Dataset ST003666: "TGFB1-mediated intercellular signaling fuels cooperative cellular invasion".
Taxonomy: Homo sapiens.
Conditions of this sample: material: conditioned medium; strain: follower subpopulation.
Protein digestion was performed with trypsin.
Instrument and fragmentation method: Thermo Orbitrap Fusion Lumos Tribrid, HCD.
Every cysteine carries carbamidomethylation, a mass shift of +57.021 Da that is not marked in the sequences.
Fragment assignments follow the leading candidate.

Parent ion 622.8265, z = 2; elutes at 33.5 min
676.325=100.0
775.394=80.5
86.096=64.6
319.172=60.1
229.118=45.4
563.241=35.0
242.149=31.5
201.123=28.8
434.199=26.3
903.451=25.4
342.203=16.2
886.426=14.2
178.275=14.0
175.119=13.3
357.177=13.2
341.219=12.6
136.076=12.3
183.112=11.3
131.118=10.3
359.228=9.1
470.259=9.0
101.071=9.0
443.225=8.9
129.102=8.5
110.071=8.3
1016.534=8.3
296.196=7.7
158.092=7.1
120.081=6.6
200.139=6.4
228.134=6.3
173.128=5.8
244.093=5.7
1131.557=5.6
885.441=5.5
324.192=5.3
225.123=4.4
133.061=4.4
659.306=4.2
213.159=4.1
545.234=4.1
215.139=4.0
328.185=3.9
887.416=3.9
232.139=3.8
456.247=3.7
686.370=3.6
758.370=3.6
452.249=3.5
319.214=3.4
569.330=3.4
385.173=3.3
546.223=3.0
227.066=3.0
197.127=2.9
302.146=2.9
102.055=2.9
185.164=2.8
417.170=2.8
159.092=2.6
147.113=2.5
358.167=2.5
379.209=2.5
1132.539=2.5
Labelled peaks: imm(L/I) (86.096) | imm(Q) (101.071) | imm(E) (102.055) | y1-NH3 (158.092) | y1 (175.119) | internal-VL-CO (185.164) | internal-QV-CO (200.139) | a2 (201.123) | internal-VL (213.159) | internal-QV (228.134) | b2 (229.118) | y2 (232.139) | internal-LQ (242.149) | y3-NH3 (302.146) | y3 (319.172) | b3-H2O (324.192) | internal-LQV (341.219) | b3 (342.203) | internal-DLQ (357.177) | y4-NH3 (417.170) | y4 (434.199) | y8-H2O++ (443.225) | b4-H2O (452.249) | internal-DLQV (456.247) | b4 (470.259) | y5-H2O (545.234) | y5 (563.241) | b5 (569.330) | y6 (676.325) | y7-NH3 (758.370) | y7 (775.394) | y8-H2O (885.441) | y8-NH3 (886.426) | y8 (903.451) | y9 (1016.534) | y10 (1131.557)
Proposed sequence: LDLQVLEDSGR
Certainty: 0.99
Molecular formula: C52H89N15O20; Monoisotopic mass: 1243.6408 Da; Precursor error: -1.9 ppm; Intensity explained: 81%; From protein: Calsyntenin-1 (CLSTN1, O94985); Species: Homo sapiens; Measured neutral mass: 1243.638 Da; Specificity: one end was not made by the enzyme